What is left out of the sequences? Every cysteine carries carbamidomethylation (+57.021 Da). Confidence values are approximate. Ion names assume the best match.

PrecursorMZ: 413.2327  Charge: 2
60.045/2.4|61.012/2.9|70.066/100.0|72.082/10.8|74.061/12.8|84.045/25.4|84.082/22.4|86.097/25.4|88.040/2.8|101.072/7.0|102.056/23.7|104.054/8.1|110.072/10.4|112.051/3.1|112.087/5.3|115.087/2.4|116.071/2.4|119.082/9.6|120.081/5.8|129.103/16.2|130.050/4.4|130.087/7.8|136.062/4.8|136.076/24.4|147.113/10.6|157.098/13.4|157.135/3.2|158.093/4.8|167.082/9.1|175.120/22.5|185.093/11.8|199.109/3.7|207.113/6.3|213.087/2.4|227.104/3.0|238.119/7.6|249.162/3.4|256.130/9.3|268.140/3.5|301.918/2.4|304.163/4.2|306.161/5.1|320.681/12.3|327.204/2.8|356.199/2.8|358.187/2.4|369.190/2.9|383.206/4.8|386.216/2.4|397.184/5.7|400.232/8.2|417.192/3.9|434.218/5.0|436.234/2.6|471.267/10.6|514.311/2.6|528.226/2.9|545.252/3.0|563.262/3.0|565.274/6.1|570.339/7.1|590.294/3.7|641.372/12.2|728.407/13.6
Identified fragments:
175.12: y1
400.23: y3
471.27: y4
570.34: y5
641.37: y6
728.41: y7
185.09: b2
256.13: b3
158.09: y1-NH3
383.21: y3-NH3
167.08: b2-H2O
238.12: b3-H2O
157.10: a2
60.05: Imm-S
70.07: Imm-P
72.08: Imm-V
84.05: Imm-Q-NH3
101.07: Imm-Q
112.09: Imm-R-NH3
Possible identities:
- PSAVAPQR [99%]
Modified residues: none | Elemental formula: C35H60N12O11 | Precursor error: +0.5 ppm | Intensity explained: 49% | Bonds covered: 6 of 7 | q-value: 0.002 | Order not shown by the fragments: P6-Q7

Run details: Taxonomy: Homo sapiens. Experimental condition: treatment: vehicle (DMSO); time: 7 h; method: label-free. Proteins were digested with trypsin. Fragmentation was done with HCD.